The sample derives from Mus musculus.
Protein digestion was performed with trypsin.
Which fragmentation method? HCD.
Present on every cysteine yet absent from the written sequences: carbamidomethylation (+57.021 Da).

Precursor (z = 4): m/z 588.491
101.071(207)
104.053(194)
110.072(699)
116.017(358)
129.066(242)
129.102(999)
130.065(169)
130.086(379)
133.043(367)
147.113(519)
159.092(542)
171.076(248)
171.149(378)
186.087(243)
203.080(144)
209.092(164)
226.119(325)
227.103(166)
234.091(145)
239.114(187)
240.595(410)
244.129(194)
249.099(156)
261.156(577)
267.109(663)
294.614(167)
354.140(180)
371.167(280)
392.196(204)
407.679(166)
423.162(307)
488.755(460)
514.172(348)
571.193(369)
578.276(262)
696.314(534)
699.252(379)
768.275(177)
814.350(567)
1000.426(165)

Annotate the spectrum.
| m/z | ion |
|---|---|
| 101.071 | imm(Q) |
| 104.053 | imm(M) |
| 110.072 | imm(H) |
| 129.102 | y1-H2O |
| 130.086 | y1-NH3 |
| 133.043 | imm(C(cam)) |
| 147.113 | y1 |
| 159.092 | imm(W) |
| 186.087 | int. GQ |
| 239.114 | a2 |
| 244.129 | y2-NH3 |
| 249.099 | b2-H2O |
| 261.156 | y2 |
| 267.109 | b2 |
| 354.140 | b3 |
| 392.196 | y3 |
| 514.172 | b4 |
| 571.193 | b5 |
| 578.276 | y4 |
| 696.314 | y11(2+) |
| 699.252 | b6 |

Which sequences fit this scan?
HESCGQCTPCREGVDWMNK
P(correct): 0.99
Next best: none in contention